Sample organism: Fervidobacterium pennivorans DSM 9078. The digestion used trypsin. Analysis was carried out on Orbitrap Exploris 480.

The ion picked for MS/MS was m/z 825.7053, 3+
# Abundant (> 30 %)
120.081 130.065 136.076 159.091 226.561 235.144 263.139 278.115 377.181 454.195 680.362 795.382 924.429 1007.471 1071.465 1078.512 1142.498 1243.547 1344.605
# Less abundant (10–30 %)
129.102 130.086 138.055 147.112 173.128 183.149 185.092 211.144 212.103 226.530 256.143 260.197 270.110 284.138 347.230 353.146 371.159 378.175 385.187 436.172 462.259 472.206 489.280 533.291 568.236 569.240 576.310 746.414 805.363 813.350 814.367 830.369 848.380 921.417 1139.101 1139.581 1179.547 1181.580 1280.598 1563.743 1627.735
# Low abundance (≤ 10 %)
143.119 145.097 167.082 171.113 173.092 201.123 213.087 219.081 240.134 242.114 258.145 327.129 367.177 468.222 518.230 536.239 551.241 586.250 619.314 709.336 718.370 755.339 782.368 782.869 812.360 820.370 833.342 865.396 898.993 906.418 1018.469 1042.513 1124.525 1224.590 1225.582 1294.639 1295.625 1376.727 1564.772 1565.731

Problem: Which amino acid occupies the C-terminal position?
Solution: K = lysine.

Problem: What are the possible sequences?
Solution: VYNPDGTTPWTTAM(+15.99)EDFADSLK (confident, 99%)

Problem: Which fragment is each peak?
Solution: 147.112 -> y(1) | 260.197 -> y(2) | 347.230 -> y(3) | 462.259 -> y(4) | 533.291 -> y(5) | 680.362 -> y(6) | 795.382 -> y(7) | 924.429 -> y(8) | 1071.465 -> y(9) | 536.239 -> y(9)++ | 1142.498 -> y(10) | 1243.547 -> y(11) | 1344.605 -> y(12) | 1627.735 -> y(14) | 814.367 -> y(14)++ | 263.139 -> b(2) | 377.181 -> b(3) | 848.380 -> b(8) | 129.102 -> y(1)-H2O | 130.086 -> y(1)-NH3 | 258.145 -> y(5)-H2O++ | 906.418 -> y(8)-H2O | 1007.471 -> y(9)-CH4SO | 1179.547 -> y(11)-CH4SO | 1280.598 -> y(12)-CH4SO | 782.368 -> y(14)-CH4SO++ | 805.363 -> y(14)-H2O++ | 830.369 -> b(8)-H2O | 235.144 -> a(2) | 145.097 -> int TA-CO | 173.092 -> int TA | 173.128 -> int SL-CO | 185.092 -> int PD-CO | 201.123 -> int SL | 212.103 -> int NP | 213.087 -> int PD | 219.081 -> int AM(+15.99) | 256.143 -> int PW-CO | 270.110 -> int PDG | 278.115 -> int YN | 284.138 -> int PW | 327.129 -> int NPD | 367.177 -> int TPW-H2O | 371.159 -> int PDGT | 385.187 -> int TPW | 472.206 -> int PDGTT | 120.081 -> imm(F) | 136.076 -> imm(Y) | 159.091 -> imm(W) | 782.869 -> y(14)-CH4SO++ isotope

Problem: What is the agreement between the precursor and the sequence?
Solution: Using the theoretical m/z of 825.7055, one obtains an error of -0.3 ppm.

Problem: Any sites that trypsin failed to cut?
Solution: Zero.